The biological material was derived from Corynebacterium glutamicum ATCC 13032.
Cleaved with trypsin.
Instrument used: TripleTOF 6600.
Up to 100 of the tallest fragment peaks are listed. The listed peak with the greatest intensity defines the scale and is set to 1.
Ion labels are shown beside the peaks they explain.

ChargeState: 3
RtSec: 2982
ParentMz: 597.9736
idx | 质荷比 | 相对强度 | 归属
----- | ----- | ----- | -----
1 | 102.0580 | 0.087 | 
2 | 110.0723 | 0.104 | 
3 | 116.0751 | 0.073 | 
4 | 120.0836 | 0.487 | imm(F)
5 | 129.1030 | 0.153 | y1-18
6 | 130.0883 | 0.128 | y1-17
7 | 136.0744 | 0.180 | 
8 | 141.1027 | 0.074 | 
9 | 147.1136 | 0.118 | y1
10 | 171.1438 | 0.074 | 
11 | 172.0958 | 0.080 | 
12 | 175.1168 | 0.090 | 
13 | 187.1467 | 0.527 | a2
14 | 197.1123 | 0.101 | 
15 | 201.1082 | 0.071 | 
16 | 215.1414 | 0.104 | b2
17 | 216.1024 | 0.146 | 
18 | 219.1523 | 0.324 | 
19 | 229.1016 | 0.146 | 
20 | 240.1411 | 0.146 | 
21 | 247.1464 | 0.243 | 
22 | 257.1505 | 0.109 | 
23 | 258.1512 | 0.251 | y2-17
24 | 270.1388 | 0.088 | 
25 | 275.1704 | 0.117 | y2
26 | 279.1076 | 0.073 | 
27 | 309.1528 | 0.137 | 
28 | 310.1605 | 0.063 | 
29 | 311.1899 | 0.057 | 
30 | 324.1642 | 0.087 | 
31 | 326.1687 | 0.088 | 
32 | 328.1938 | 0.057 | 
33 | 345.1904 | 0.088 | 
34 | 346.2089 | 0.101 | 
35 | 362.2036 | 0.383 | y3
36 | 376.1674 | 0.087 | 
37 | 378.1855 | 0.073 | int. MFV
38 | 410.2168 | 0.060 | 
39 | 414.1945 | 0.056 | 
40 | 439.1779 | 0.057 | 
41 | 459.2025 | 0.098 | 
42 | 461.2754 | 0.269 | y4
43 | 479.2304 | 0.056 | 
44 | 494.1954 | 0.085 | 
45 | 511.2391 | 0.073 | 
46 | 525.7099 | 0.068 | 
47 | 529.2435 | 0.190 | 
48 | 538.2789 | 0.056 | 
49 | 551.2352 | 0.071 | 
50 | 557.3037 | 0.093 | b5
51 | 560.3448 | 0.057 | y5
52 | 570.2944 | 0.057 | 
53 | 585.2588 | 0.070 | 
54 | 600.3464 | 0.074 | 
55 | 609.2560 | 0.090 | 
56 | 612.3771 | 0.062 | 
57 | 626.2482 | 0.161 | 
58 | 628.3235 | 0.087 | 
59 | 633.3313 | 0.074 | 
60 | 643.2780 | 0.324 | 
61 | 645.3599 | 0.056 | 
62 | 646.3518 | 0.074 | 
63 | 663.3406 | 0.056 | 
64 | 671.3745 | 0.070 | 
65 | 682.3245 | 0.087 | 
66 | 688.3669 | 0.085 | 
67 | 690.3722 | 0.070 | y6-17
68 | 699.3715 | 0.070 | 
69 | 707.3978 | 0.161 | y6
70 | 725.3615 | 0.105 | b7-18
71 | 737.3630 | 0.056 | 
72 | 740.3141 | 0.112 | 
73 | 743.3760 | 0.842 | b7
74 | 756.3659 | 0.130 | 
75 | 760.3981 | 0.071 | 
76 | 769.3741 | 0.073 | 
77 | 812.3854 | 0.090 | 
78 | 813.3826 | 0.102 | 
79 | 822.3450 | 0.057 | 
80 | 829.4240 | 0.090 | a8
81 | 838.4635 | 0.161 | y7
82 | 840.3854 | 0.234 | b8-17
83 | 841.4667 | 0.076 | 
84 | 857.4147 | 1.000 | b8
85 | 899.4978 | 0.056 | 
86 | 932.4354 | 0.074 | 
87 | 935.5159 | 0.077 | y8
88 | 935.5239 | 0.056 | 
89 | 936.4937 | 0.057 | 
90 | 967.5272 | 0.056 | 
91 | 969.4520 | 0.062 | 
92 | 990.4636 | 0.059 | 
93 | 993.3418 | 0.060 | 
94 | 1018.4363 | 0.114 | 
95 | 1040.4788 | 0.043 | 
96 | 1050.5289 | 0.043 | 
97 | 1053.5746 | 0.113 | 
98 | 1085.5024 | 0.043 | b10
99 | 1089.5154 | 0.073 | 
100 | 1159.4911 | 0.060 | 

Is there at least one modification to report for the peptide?
No.

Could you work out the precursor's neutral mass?
The value is 1790.899 Da, the product of (m/z − 1.00728) and 3.

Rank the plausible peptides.
  TIGREADNPMFVVSQK, probability 99%

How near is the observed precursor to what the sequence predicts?
The theoretical value, m/z 597.9734, yields a relative error of +0.3 ppm.

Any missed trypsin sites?
It contains 1, located after R4.

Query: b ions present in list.
b2, b5, b7, b8 and b10.